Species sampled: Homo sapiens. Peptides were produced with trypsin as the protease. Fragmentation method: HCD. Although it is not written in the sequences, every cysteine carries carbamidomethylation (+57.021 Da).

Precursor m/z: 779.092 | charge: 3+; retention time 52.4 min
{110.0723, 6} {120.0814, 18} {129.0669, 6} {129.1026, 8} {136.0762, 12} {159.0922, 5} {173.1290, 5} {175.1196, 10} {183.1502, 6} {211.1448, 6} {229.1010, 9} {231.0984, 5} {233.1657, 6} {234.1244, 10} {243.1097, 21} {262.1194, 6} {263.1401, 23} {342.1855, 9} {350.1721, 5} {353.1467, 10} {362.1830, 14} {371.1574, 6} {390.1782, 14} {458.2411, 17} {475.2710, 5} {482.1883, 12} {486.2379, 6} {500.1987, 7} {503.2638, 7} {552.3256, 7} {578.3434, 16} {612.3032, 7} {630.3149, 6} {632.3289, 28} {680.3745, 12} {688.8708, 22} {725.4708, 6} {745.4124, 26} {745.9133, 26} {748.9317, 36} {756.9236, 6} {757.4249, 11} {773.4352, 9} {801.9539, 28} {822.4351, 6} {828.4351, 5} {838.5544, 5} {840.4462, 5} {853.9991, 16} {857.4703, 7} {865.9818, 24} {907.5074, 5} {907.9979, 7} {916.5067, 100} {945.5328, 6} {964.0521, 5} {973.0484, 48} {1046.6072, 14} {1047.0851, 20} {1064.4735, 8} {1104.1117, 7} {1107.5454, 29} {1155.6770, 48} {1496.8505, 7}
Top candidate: GANFLTQILLRPGASDLTGSFR as its M+1 isotope
Confidence in the match: good, 90%
Modifications: none
Molecular formula: C104H168N30O31
Calculated monoisotopic mass: 2333.2492 Da
Bonds covered: 12 of 21
Species: Homo sapiens
Precursor neutral mass: 2334.254 Da (M+1 peak)
Order not fixed by the main ion series: G1-A2, P12-D16, L17-F21
Peak assignments:
916.5067,y17^2+
973.0484,y18^2+
1107.5454,y11
801.9539,y15^2+
632.3289,y12^2+
745.9133,y14^2+ isotope
745.4124,y14^2+
865.9818,y16^2+
688.8708,y13^2+
243.1097,b3
120.0814,imm(F)
390.1782,b4
362.1830,a4
680.3745,y6
175.1196,y1
234.1244,int(NF-CO)
857.4703,y16-NH3^2+
503.2638,b5
907.9979,y17-NH3^2+
262.1194,int(NF)
486.2379,b5-NH3
129.0669,b2
475.2710,a5
964.0521,y18-H2O^2+
828.4351,b8-NH3
907.5074,y17-H2O^2+